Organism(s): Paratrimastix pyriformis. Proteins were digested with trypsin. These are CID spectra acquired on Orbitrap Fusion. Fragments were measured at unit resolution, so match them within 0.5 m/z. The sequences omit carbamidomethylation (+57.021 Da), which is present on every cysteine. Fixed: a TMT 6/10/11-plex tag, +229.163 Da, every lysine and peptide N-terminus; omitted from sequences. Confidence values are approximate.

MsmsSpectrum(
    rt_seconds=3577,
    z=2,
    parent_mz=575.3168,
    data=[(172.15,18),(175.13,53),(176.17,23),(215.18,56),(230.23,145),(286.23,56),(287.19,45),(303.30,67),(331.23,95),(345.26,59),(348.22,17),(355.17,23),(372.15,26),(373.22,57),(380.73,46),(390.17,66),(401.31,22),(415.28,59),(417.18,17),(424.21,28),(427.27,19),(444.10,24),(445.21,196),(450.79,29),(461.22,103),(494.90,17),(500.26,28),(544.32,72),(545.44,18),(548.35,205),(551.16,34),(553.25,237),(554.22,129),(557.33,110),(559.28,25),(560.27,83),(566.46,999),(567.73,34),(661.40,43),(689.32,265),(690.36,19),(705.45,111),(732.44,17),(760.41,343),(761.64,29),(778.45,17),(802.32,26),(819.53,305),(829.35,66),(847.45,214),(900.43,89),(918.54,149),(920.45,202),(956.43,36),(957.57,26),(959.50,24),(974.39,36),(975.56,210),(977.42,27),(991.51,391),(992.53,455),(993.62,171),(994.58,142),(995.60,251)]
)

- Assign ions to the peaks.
  175.13 -> y1+, 390.17 -> y4+, 461.22 -> y5+, 705.45 -> y7+, 819.53 -> y8+, 331.23 -> b1+, 445.21 -> b2+, 689.32 -> b4+, 760.41 -> b5+, 847.45 -> b6+, 918.54 -> b7+, 975.56 -> b8+, 215.18 -> y2-NH3+, 286.23 -> y3-NH3+, 372.15 -> y4-H2O+, 373.22 -> y4-NH3+, 557.33 -> y6-NH3+, 802.32 -> y8-NH3+, 427.27 -> b2-H2O+, 559.28 -> b3-NH3+, 900.43 -> b7-H2O+, 548.35 -> a3+, 661.40 -> a4+, 566.46 -> p-H2O++, 690.36 -> b4+ isotope

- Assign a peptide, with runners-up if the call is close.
  TNMLASAGR, 0.99

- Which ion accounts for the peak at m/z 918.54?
  At m/z 918.54: b7+, corresponding to the first 7 residues (TNMLASA), charge 1+.

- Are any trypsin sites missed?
  Count: 0.